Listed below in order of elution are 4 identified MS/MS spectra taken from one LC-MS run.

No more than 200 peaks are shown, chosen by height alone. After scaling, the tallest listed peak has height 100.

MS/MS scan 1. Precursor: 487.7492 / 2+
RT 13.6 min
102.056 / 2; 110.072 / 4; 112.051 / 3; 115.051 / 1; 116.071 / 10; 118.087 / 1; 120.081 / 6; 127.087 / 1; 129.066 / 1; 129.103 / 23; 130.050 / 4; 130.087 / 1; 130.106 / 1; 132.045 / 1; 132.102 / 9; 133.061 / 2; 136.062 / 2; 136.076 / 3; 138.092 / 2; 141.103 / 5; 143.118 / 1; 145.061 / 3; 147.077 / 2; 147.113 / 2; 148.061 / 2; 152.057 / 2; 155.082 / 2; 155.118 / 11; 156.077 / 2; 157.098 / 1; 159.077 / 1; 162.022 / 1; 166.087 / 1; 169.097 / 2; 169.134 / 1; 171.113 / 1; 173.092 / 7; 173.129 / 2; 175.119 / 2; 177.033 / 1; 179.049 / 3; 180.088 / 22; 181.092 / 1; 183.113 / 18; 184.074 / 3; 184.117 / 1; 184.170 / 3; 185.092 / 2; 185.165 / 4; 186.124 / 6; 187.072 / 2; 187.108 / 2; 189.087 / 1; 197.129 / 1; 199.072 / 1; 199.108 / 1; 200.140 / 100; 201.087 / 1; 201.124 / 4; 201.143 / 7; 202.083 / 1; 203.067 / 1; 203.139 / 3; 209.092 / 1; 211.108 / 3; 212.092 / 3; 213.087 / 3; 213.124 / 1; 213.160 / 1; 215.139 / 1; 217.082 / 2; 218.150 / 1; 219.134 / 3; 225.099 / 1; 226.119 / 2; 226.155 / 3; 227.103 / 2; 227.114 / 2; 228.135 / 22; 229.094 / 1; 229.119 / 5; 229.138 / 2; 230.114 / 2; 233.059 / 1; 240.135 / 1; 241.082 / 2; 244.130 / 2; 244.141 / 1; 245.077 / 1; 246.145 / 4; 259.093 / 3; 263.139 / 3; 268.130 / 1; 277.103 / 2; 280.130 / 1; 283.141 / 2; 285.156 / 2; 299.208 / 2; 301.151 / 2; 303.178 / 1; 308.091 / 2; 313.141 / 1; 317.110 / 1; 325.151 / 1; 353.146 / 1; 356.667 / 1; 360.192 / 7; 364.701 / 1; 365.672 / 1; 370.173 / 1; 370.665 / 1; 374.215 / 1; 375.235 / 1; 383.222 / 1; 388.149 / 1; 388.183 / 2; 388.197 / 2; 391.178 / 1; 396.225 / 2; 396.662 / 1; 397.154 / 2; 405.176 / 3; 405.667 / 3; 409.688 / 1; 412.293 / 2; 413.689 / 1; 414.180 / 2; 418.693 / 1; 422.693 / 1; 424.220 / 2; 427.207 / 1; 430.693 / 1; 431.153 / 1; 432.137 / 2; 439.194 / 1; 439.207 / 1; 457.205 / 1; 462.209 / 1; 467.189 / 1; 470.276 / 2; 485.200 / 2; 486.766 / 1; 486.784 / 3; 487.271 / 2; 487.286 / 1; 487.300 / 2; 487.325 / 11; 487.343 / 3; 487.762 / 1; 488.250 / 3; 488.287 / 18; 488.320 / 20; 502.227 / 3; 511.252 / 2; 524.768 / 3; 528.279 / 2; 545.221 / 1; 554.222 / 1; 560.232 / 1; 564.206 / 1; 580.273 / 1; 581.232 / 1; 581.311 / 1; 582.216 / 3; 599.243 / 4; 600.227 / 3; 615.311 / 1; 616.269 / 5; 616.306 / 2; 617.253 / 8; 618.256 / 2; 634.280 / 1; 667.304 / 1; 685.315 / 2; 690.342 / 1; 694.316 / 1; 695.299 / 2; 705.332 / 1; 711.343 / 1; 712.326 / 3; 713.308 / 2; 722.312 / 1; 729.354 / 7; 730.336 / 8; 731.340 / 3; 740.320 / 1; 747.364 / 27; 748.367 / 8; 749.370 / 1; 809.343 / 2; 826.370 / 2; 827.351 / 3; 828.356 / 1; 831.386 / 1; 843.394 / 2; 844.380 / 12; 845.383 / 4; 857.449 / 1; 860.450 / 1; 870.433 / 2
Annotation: a(2)+ at 200.14, y(7)+ at 747.36, b(2)+ at 228.14, y(1)+ at 132.10, y(7)-NH3+ at 730.34, y(7)+ iso1 at 748.37, a(2)+ iso1 at 201.14, y(3)+ at 360.19, b(7)+ at 729.35, internal GK at 186.12, y(2)-NH3+ at 229.12, y(2)+ at 246.15, b(7)-NH3+ at 712.33, b(2)-NH3+ at 211.11, internal SN-H2O at 184.07, y(7)-NH3+ iso1 at 731.34, b(4)-NH3+ at 396.23, b(3)+ at 285.16, b(8)-NH3+ at 826.37, internal LGK at 299.21, internal GKD at 301.15, b(5)+ at 528.28, b(5)-NH3+ at 511.25, b(8)+ at 843.39, internal KD at 244.13, b(2)+ iso1 at 229.14, internal GKDS at 388.18, b(6)+ at 615.31, b(7)-H2O+ at 711.34, internal LG at 171.11, y(7)-NH3++ at 365.67, internal LG-CO at 143.12, b(8)-NH3++ at 413.69, internal DS at 203.07, internal SN at 202.08, y(5)-NH3+ at 545.22, b(3)-NH3+ at 268.13, y(8)+ at 860.45, internal DSN at 317.11, b(7)-NH3++ at 356.67, y(6)+ at 690.34, internal DSNN at 431.15, y(7)+ iso2 at 749.37, internal NN at 229.09
Top candidate: NLGKDSNNL
Match probability: 0.99
Other candidates: none in contention

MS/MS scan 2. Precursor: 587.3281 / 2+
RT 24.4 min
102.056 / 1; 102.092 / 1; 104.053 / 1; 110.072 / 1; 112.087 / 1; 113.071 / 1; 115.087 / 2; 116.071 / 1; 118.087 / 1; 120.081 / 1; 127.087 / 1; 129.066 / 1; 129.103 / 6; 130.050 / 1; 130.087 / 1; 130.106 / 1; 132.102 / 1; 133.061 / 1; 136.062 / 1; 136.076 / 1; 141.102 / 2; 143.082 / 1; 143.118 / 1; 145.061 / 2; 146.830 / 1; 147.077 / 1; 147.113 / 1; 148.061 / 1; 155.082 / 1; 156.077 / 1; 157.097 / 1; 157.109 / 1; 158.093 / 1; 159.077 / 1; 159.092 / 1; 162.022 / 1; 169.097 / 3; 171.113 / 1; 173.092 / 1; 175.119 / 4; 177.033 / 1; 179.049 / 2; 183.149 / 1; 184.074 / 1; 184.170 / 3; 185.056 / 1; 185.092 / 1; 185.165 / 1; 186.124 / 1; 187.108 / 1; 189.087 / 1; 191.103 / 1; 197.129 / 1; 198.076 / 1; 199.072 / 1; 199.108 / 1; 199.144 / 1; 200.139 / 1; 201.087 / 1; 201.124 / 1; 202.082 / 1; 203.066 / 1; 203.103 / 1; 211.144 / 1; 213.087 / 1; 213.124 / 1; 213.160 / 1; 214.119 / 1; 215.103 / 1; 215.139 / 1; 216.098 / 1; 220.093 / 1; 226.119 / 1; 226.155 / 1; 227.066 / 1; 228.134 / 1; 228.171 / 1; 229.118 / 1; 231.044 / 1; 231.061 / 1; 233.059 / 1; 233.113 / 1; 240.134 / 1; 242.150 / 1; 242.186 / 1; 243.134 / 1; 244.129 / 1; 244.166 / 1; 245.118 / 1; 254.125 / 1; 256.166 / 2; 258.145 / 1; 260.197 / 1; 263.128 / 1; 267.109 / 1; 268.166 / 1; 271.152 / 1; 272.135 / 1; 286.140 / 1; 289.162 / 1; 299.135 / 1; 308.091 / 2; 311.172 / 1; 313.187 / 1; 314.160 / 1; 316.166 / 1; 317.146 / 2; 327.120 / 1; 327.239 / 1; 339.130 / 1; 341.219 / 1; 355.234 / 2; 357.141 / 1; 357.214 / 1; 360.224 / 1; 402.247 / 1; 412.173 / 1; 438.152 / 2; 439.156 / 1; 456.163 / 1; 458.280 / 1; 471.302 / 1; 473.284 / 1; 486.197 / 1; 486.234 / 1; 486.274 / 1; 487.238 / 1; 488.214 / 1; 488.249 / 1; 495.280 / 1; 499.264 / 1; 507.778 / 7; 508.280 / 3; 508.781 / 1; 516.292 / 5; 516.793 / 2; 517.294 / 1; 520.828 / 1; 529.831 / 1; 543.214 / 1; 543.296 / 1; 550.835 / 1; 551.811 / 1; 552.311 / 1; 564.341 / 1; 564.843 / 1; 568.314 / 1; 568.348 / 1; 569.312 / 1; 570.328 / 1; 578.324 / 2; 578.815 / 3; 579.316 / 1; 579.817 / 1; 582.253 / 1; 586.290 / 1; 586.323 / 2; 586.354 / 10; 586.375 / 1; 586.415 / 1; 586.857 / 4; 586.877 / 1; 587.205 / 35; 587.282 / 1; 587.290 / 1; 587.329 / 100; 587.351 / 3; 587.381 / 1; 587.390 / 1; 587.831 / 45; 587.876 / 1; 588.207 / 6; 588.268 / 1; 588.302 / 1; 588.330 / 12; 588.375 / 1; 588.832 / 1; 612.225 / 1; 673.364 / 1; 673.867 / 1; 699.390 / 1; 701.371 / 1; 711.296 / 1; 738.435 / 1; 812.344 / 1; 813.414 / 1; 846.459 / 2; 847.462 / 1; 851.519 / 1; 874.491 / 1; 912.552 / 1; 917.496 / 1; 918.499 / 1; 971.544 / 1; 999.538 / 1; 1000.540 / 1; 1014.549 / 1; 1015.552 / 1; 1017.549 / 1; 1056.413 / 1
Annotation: precursor++ at 587.33, y(9)-NH3++ at 507.78, y(9)++ at 516.29, y(1)+ at 175.12, y(9)-NH3++ iso1 at 508.28, precursor-NH3++ at 578.82, y(9)++ iso1 at 516.79, precursor-H2O++ at 578.32, a(2)+ at 115.09, y(7)-NH3+ at 846.46, b(3)+ at 240.13, b(2)+ at 143.08, b(10)+ at 999.54, precursor-NH3++ iso1 at 579.32, F immonium at 120.08, y(6)-NH3+ at 699.39, y(8)-NH3+ at 917.50, y(9)-NH3+ at 1014.55, y(4)+ at 473.28, R-NH3 immonium at 112.09, y(2)-NH3+ at 272.14, b(10)+ iso1 at 1000.54, y(10)-NH3++ at 543.30, y(9)-NH3++ iso2 at 508.78, y(10)++ at 551.81, y(7)-NH3+ iso1 at 847.46, internal PAF at 316.17, y(2)+ at 289.16, b(4)+ at 311.17, y(1)-NH3+ at 158.09, a(10)+ at 971.54, y(9)-NH3+ iso1 at 1015.55, y(3)+ at 402.25, precursor-NH3++ iso2 at 579.82, y(9)++ iso2 at 517.29, y(8)-NH3+ iso1 at 918.50, y(1)-H2O+ at 157.11, b(7)+ at 701.37, y(2)-H2O+ at 271.15, y(10)++ iso1 at 552.31
Top candidate: AAPAFSRALNR
Match probability: 0.99
Other candidates: none in contention

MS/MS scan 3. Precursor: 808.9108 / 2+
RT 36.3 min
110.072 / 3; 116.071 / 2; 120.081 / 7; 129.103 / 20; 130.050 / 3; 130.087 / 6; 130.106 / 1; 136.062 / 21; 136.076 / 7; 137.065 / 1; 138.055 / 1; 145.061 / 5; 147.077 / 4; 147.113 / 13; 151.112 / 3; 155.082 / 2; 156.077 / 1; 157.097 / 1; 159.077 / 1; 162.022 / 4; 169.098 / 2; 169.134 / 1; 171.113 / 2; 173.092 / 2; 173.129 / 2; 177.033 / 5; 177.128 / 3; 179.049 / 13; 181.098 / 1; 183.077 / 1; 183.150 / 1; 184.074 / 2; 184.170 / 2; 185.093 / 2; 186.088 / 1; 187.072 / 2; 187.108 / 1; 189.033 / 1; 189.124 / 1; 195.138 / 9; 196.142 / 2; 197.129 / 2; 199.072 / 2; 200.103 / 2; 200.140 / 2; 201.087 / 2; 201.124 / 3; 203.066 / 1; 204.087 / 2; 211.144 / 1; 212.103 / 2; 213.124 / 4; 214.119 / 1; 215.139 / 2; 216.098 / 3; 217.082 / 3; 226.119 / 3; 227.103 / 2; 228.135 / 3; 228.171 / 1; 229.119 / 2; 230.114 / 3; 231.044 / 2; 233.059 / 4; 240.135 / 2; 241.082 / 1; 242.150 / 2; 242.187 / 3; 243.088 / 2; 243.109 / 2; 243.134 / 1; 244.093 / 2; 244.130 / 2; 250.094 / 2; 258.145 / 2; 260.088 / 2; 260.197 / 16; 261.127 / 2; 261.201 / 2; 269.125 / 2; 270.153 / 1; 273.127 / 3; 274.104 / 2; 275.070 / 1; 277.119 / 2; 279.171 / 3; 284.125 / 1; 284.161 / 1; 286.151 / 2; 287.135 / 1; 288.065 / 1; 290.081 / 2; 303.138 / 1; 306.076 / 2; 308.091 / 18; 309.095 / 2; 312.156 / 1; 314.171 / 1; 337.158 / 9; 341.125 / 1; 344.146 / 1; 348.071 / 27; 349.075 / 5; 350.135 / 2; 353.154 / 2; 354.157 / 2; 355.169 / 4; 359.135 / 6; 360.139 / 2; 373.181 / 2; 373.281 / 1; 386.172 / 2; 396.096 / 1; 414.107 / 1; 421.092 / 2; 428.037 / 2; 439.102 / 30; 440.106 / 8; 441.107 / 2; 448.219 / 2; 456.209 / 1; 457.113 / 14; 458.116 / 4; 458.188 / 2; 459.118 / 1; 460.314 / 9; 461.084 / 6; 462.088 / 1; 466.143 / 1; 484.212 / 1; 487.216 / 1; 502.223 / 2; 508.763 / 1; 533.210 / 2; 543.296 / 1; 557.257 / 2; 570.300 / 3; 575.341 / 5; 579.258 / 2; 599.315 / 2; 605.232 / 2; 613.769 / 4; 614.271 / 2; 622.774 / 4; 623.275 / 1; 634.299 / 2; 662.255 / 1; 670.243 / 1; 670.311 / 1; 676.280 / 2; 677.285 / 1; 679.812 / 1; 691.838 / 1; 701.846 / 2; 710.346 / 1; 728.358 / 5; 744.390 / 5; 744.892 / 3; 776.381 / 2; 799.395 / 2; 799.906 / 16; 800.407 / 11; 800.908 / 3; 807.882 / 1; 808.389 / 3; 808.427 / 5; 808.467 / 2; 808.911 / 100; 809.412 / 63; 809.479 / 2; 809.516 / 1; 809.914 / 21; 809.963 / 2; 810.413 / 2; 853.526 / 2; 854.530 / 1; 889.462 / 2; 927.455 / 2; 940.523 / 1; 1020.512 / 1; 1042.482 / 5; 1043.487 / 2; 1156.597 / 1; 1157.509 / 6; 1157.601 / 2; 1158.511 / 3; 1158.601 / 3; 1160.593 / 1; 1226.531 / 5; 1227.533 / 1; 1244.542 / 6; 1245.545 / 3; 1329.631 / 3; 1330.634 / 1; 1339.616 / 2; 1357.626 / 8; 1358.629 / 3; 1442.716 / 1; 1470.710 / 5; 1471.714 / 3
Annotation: precursor++ at 808.91, precursor++ iso1 at 809.41, precursor++ iso2 at 809.91, y(1)-H2O+ at 129.10, y(2)+ at 260.20, precursor-H2O++ at 799.91, y(1)+ at 147.11, precursor-H2O++ iso1 at 800.41, y(4)+ at 460.31, b(12)+ at 1357.63, b(10)+ at 1157.51, y(1)-NH3+ at 130.09, b(11)+ at 1244.54, b(13)+ at 1470.71, b(9)+ at 1042.48, y(5)+ at 575.34, b(11)-H2O+ at 1226.53, y(13)++ at 744.39, b(6)+ at 728.36, b(11)++ at 622.77, b(11)-H2O++ at 613.77, b(12)+ iso1 at 1358.63, y(13)++ iso1 at 744.89, b(13)+ iso1 at 1471.71, a(12)+ at 1329.63, y(2)-H2O+ at 242.19, b(11)+ iso1 at 1245.55, precursor-H2O++ iso2 at 800.91, b(10)+ iso1 at 1158.51, b(2)-NH3+ at 269.13, b(8)+ at 927.46, b(2)+ at 286.15, b(11)-H2O++ iso1 at 614.27, b(7)+ at 799.40, b(10)++ at 579.26, precursor++ iso3 at 810.41, b(12)-H2O+ at 1339.62, b(9)+ iso1 at 1043.49, y(2)+ iso1 at 261.20, y(8)+ at 889.46, b(5)+ at 599.32, b(11)-H2O+ iso1 at 1227.53, internal ELA at 314.17, a(13)+ at 1442.72, y(3)+ at 373.28, b(12)-H2O++ at 670.31, y(1)-H2O+ iso1 at 130.11, a(12)+ iso1 at 1330.63, b(6)-H2O+ at 710.35, b(11)++ iso1 at 623.28
Top candidate: ERELAEAQDDSILK
Match probability: 0.99
Other candidates: none in contention

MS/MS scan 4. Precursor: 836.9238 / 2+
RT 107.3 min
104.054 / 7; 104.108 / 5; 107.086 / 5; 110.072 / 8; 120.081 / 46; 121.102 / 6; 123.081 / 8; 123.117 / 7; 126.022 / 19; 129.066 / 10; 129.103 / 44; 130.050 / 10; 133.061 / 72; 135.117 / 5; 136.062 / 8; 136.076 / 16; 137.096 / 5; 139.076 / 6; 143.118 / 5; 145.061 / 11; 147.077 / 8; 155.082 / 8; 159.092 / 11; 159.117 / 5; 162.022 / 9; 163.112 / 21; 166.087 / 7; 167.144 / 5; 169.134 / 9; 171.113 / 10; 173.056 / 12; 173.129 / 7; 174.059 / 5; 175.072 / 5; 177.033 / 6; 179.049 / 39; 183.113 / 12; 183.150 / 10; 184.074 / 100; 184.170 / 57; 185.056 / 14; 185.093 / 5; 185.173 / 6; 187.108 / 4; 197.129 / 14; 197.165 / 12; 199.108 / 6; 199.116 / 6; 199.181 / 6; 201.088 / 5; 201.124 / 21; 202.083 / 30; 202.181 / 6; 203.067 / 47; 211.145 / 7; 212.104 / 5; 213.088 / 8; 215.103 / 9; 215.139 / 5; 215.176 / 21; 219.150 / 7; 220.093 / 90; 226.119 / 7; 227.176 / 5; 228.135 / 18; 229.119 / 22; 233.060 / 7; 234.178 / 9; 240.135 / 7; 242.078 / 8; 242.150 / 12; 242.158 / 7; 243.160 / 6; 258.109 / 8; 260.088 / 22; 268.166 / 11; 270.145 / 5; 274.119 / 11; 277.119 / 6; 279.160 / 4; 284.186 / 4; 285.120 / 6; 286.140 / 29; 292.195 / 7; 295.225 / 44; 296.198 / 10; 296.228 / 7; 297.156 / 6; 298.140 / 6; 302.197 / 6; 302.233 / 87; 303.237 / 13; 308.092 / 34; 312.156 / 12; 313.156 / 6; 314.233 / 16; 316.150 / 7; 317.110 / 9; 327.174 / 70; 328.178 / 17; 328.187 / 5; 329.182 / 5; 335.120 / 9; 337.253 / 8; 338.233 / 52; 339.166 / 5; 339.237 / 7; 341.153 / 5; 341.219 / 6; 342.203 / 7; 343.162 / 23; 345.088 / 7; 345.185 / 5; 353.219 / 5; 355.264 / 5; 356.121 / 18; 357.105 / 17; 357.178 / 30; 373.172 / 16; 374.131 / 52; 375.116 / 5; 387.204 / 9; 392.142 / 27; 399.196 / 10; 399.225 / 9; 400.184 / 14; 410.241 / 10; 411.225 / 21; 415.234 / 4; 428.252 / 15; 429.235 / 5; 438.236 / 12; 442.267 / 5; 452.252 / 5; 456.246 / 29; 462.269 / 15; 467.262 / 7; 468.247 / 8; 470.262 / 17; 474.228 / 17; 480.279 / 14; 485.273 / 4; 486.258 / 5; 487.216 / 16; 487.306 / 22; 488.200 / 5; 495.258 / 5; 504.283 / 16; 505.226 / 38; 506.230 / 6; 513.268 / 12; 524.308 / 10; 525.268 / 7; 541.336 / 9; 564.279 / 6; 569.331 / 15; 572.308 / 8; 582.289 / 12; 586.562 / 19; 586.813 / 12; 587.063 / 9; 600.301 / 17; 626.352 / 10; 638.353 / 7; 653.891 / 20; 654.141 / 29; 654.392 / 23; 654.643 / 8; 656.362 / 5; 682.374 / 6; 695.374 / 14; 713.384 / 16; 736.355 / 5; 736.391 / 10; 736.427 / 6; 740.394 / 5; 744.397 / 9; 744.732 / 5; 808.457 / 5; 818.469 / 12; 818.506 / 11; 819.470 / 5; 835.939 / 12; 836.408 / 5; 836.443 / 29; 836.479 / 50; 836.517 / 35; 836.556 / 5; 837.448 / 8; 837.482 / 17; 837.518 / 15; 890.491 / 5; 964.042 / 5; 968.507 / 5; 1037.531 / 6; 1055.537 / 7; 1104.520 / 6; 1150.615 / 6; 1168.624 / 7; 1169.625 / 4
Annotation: y(2)+ at 220.09, y(1)+ at 133.06, y(4)-H2O+ at 374.13, y(2)-NH3+ at 203.07, y(5)+ at 505.23, y(2)-H2O+ at 202.08, b(5)+ at 456.25, internal AVD at 286.14, y(4)+ at 392.14, b(4)+ at 343.16, internal GDS at 260.09, b(3)+ at 228.14, y(6)-H2O+ at 600.30, internal GLDS at 373.17, y(5)-H2O+ at 487.22, b(6)+ at 569.33, a(5)+ at 428.25, b(5)-H2O+ at 438.24, b(7)+ at 626.35, b(2)+ at 129.07, internal AVDL at 399.23, y(3)-H2O+ at 317.11, y(3)+ at 335.12, a(6)+ at 541.34, internal GDS-H2O at 242.08, b(13)+ at 1168.62, internal LDS at 316.15, b(12)+ at 1055.54, internal DLL at 342.20, b(13)-H2O+ at 1150.62, y(12)+ at 1104.52, internal LDS-H2O at 298.14, internal LLGG at 341.22, y(5)+ iso1 at 506.23, b(12)-H2O+ at 1037.53, internal LDSL at 429.24, y(5)-NH3+ at 488.20, y(4)-NH3+ at 375.12, b(9)+ at 740.39, b(11)+ at 968.51, internal VDL at 328.19, b(13)+ iso1 at 1169.63
Top candidate: GAVDLLGGGLDSLIGDSN
Match probability: 0.99
Other candidates: none in contention

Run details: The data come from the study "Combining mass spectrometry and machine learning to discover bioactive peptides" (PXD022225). The sample comes from Mus musculus. No enzymatic digestion preceded the measurement of these peptides. MS/MS fragmentation: HCD.